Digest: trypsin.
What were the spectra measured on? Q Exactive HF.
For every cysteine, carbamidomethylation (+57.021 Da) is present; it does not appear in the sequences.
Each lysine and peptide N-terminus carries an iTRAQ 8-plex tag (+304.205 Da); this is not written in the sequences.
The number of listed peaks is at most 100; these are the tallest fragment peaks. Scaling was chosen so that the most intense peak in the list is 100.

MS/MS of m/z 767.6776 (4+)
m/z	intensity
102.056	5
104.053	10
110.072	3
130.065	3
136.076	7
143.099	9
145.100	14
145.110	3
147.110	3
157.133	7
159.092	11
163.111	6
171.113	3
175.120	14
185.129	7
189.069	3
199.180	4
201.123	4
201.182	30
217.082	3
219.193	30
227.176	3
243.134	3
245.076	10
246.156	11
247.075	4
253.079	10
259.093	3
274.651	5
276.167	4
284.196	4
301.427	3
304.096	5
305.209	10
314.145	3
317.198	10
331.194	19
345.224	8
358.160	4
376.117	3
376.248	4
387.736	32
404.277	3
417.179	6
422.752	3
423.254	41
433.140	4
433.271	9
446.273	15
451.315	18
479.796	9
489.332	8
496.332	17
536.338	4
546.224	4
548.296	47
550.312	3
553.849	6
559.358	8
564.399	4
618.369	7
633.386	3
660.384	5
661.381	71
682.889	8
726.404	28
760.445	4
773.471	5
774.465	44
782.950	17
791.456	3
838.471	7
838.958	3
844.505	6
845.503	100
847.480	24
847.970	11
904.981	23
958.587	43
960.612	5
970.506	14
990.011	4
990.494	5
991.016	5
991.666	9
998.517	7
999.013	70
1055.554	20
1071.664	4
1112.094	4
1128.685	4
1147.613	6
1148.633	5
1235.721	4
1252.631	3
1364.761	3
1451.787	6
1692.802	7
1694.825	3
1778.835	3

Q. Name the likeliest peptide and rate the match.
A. QDIIAILGMDELSEEDKLTVAR (confidence 0.99)

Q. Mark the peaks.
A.
mz,ion
845.503,b_5
661.381,b_3
999.013,y_15 2+
548.296,b_2
774.465,b_4
958.587,b_6
726.404,y_10 2+
904.981,y_13 2+
1055.554,y_16 2+
782.950,y_11 2+
496.332,y_6 2+
446.273,y_4
175.120,y_1
970.506,y_14 2+
246.156,y_2
245.076,internal DE
104.053,imm. M
991.666,y_6
433.271,b_1
682.889,y_9 2+
345.224,y_3
559.358,y_5
185.129,internal IA
838.471,y_12-H2O 2+
618.369,y_8 2+
157.133,internal IA-CO
1147.613,y_18 2+
1451.787,y_10
417.179,internal LGMD
553.849,y_7 2+
304.096,internal GMD
990.494,y_15-NH3 2+
102.056,imm. E
990.011,y_15-H2O 2+
199.180,internal II-CO
247.075,internal MD
201.123,internal LS
433.140,internal GMDE
1071.664,b_7
1128.685,b_8
1112.094,y_17 2+
358.160,internal DEL
1235.721,y_8
284.196,internal ILG
259.093,internal EE
189.069,internal GM
171.113,internal LG
838.958,y_12-NH3 2+
1364.761,y_9
633.386,a_3
243.134,internal EL
376.117,internal MDE
227.176,internal II
217.082,internal SE

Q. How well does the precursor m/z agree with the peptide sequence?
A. Using the theoretical m/z of 767.6756, one obtains an error of +2.6 ppm.